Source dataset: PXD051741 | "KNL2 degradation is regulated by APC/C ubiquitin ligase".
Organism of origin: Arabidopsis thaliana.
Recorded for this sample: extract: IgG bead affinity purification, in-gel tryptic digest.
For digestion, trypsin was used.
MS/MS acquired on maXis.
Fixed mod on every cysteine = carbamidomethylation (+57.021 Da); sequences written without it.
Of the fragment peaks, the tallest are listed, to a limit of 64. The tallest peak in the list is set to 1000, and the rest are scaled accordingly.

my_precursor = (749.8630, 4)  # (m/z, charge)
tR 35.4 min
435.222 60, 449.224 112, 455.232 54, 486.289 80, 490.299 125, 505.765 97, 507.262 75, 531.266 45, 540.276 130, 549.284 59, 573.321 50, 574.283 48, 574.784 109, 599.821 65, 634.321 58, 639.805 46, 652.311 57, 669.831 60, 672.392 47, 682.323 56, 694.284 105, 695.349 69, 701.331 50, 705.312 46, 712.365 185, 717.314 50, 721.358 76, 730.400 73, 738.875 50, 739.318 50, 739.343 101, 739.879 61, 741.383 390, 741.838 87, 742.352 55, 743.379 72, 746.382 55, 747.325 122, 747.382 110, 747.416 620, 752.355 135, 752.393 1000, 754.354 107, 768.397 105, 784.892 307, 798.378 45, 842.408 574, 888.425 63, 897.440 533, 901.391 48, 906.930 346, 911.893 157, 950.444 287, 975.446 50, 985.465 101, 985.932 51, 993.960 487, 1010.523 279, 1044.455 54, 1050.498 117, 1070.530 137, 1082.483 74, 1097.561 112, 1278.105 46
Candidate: VNSRPDVELSSEDSGPEKPDADVSPEIK (fairly confident, 90%)
Calculated monoisotopic mass: 2995.4258 Da; Error: -1.0 ppm; Bonds covered: 13 of 27; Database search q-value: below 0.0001; Precursor neutral mass: 2995.423 Da; Order not fixed by the main ion series: V1-V7, G15-E17, P19-D22, P25-K28
Assignments:
435.222 60 ?, 449.224 112 b8++, 455.232 54 int NSRP, 486.289 80 y4, 490.299 125 ?, 505.765 97 b9++, 507.262 75 ?, 531.266 45 ?, 540.276 130 b10-H2O++, 549.284 59 b10++, 573.321 50 y5, 574.283 48 ?, 574.784 109 ?, 599.821 65 y11++, 634.321 58 ?, 639.805 46 ?, 652.311 57 b6-NH3, 669.831 60 ?, 672.392 47 y6, 682.323 56 ?, 694.284 105 ?, 695.349 69 ?, 701.331 50 ?, 705.312 46 ?, 712.365 185 ?, 717.314 50 ?, 721.358 76 ?, 730.400 73 ?, 738.875 50 ?, 739.318 50 ?, 739.343 101 ?, 739.879 61 ?, 741.383 390 y14++, 741.838 87 ?, 742.352 55 ?, 743.379 72 ?, 746.382 55 ?, 747.325 122 ?, 747.382 110 ?, 747.416 620 ?, 752.355 135 ?, 752.393 1000 ?, 754.354 107 ?, 768.397 105 b7, 784.892 307 y15++, 798.378 45 ?, 842.408 574 y16++, 888.425 63 ?, 897.440 533 b8, 901.391 48 ?, 906.930 346 y17++, 911.893 157 ?, 950.444 287 y18++, 975.446 50 ?, 985.465 101 ?, 985.932 51 ?, 993.960 487 y19++, 1010.523 279 b9, 1044.455 54 ?, 1050.498 117 y20++, 1070.530 137 y10, 1082.483 74 ?, 1097.561 112 b10, 1278.105 46 ?